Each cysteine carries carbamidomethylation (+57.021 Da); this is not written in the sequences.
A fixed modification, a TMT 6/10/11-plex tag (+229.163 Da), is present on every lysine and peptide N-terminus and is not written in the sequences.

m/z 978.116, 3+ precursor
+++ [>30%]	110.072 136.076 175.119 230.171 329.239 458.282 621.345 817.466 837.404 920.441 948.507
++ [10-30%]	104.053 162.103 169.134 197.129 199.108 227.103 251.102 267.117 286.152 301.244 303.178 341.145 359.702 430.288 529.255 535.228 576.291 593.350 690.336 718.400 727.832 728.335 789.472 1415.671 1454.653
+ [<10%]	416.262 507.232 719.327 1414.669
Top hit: VEYPVMYSTDPENGHM[Oxidation]FNCIQR - confident, 98%
Mods: oxidation on M16 | Molecular formula: C124[13C]4H191N32[15N]O40S3 | Theoretical neutral mass: 2931.3193 Da | Cleavages seen: 13 of 21 | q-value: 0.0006 | Protein match: Glutathione S-transferase 3, mitochondrial (Mgst3, Q9CPU4) | Protein's organism: Mus musculus | Measured neutral mass: 2931.326 Da
What each peak is: 104.05 [immonium M], 110.07 [immonium H], 136.08 [immonium Y], 169.13 [internal PV-28], 175.12 [y1], 197.13 [internal PV], 199.11 [internal PE-28], 227.10 [internal PE], 230.17 [tag ion], 251.10 [internal YS], 286.15 [y2-17], 301.24 [a1], 303.18 [y2], 329.24 [b1], 341.15 [internal PEN], 416.26 [y3], 430.29 [a2], 458.28 [b2], 535.23 [internal PENGH], 576.29 [y4], 593.35 [a3], 621.35 [b3], 690.34 [y5], 718.40 [b4], 789.47 [a5], 817.47 [b5], 837.40 [y6], 920.44 [y7-64], 948.51 [b6], 1414.67 [b10], 1415.67 [b10 isotope], 1454.65 [y12-64]

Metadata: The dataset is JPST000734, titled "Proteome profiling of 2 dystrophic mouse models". Species sampled: Mus musculus. Conditions of this sample: strain: C57BL/6 background; material: tibialis anterior muscle; health: mixed: healthy and Duchenne muscular dystrophy models; time: 80 weeks of age; multiplexed genotypes: wild type, mdx, mdx52 (3 mice each); fraction: IEF fraction 56. Cleavage enzyme: trypsin. Data were collected with HCD fragmentation on Q Exactive.